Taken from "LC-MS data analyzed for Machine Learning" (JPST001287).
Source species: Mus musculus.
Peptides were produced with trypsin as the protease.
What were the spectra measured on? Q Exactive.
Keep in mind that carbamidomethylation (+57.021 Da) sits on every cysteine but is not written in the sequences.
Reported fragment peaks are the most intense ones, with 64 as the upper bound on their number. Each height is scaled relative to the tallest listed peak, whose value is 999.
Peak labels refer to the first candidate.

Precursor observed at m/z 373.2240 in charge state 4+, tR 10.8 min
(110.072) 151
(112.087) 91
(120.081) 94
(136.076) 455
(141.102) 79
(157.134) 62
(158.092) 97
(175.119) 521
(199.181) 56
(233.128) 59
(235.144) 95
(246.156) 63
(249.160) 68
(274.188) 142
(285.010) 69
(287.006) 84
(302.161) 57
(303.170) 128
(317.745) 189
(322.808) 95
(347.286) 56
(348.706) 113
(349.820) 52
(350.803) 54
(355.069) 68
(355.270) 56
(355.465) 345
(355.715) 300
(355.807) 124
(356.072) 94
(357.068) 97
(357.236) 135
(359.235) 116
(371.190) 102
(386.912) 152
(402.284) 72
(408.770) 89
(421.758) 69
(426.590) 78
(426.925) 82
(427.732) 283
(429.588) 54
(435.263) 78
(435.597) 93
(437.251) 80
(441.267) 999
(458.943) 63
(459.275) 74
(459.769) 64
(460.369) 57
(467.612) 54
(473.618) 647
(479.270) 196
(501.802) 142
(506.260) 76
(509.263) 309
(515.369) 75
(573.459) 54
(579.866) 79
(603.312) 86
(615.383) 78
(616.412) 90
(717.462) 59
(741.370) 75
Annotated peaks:
mz,ion
441.267,y11(3+)
473.618,y12(3+)
175.119,y1
136.076,immonium Y
355.465,y12(4+)
355.715,y12(4+) M+1
386.912,y10(3+)
501.802,y9(2+)
359.235,y6(2+)
158.092,y1-NH3
112.087,immonium R-NH3
616.412,y5
408.770,y7(2+)
603.312,internal-PYK[Dimethyl]GE
141.102,a2
579.866,y10(2+)
506.260,internal-YK[Dimethyl]GE
515.369,y4
402.284,y3
246.156,y2
717.462,y6
Top candidate: APYK[Dimethyl]GEVTTLK[Dimethyl]AR
P(correct): 90%
Molecular formula: C68H116N18O19 | Monoisotopic mass: 1488.8664 Da | Share of listed intensity explained: 53% | Taxon: Mus musculus